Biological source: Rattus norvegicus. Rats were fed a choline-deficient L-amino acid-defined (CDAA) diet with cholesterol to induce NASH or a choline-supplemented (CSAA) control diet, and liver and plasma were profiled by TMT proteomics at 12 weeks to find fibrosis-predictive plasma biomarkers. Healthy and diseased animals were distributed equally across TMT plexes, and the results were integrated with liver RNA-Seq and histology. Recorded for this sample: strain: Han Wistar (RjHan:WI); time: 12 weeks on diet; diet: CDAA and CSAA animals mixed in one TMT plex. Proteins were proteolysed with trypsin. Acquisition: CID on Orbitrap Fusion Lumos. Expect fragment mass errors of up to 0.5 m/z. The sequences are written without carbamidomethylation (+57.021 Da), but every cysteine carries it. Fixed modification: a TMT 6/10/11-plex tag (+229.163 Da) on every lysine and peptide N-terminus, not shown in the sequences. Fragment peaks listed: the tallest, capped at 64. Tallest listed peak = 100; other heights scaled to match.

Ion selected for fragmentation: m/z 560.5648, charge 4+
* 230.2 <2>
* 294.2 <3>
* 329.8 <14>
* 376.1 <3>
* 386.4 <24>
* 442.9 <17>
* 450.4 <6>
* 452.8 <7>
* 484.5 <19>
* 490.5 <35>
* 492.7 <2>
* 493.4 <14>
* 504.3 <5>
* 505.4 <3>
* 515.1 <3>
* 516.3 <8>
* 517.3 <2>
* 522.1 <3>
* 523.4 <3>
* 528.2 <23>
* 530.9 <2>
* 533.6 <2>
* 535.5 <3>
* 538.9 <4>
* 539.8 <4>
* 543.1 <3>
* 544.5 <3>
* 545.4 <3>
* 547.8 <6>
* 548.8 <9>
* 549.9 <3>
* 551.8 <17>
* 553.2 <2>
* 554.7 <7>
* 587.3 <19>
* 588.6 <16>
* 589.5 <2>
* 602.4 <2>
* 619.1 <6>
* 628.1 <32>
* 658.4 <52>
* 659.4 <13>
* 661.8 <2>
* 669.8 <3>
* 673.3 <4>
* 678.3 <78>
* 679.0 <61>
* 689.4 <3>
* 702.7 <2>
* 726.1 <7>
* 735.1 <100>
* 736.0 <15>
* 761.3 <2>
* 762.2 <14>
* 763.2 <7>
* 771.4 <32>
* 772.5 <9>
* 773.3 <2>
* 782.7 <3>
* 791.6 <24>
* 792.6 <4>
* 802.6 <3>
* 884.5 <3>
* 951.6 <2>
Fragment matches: 329.8 (b6^2), 386.4 (b7^2), 442.9 (b8^2), 484.5 (b9-H2O^2 or y10-H2O^3), 490.5 (y10^3), 493.4 (b9^2), 516.3 (b4), 517.3 (b4 13C), 528.2 (y11^3), 548.8 (b10-H2O^2), 551.8 (y12^3), 587.3 (b5), 628.1 (y8^2), 658.4 (b6), 659.4 (b6 13C), 678.3 (y9^2), 735.1 (y10^2), 771.4 (b7), 772.5 (b7 13C), 791.6 (y11^2), 884.5 (b8)
Putative peptide: ASGAAAIITEPEHTKER
Match probability: 99%
Modified residues: only the fixed ones | Theoretical neutral mass: 2238.2374 Da | Mass error: -3.3 ppm | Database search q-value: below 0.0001 | Protein: Protein RCC2 (Rcc2, F1LVV4) | Protein positions: 76-92 | Species: Rattus norvegicus | Precursor neutral mass: 2238.230 Da | Residues the ladder does not order: A1-A4, E10-R17